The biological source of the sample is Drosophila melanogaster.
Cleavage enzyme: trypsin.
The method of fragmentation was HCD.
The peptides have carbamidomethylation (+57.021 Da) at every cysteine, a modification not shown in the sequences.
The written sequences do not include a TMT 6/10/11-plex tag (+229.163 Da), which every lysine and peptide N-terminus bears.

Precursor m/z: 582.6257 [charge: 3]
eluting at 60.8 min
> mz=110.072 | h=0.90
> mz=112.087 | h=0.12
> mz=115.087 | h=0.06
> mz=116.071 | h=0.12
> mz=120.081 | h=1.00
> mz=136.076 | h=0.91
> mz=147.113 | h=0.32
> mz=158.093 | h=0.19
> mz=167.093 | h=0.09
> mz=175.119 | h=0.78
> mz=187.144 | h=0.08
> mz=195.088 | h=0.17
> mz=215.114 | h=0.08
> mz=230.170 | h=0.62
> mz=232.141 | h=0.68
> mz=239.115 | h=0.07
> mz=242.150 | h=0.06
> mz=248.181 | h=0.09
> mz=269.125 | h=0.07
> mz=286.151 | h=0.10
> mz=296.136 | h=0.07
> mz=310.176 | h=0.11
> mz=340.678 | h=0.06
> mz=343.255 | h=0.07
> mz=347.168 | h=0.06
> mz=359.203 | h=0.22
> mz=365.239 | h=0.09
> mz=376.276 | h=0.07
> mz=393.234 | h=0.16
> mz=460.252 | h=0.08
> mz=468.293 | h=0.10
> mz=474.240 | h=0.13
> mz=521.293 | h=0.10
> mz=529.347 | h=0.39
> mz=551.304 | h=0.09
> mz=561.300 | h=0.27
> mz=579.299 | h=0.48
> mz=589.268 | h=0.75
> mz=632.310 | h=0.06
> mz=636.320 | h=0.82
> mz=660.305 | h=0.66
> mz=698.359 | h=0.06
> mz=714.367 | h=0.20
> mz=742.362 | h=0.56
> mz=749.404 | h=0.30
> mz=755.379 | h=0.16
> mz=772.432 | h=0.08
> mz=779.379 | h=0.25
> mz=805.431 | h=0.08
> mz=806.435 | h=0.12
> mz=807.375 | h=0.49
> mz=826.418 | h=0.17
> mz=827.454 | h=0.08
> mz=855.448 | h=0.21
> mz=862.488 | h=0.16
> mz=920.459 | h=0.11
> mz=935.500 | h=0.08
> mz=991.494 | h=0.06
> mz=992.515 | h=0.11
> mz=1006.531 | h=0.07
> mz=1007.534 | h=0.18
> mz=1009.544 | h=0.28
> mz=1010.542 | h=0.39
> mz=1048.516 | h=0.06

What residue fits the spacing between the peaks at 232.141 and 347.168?
A difference of 115.027 is observed; it matches aspartate (D), residue mass 115.027.

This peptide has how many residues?
Residues: 14.

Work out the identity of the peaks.
175.119 → y1+
232.141 → y2+
347.168 → y3+
460.252 → y4+
561.300 → y5+
698.359 → y6+
755.379 → y7+
826.418 → y8+
474.240 → b2+
589.268 → b3+
660.305 → b4+
807.375 → b5+
920.459 → b6+
991.494 → b7+
1048.516 → b8+
158.093 → y1-NH3+
215.114 → y2-NH3+
340.678 → y6-H2O++
632.310 → a4+
779.379 → a5+
167.093 → int GH-CO
195.088 → int GH
239.115 → int HT
242.150 → int LAG
296.136 → int GHT
110.072 → imm(H)
112.087 → imm(R-NH3)
120.081 → imm(F)
230.170 → whole tag

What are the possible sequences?
EDDAFLAGHTIDGR (firm)

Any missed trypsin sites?
No missed cleavages.

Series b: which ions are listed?
b2, b3, b4, b5, b6, b7 and b8.

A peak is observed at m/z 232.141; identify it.
It is y2+ at m/z 232.141: the last 2 residues (GR), charge 1+.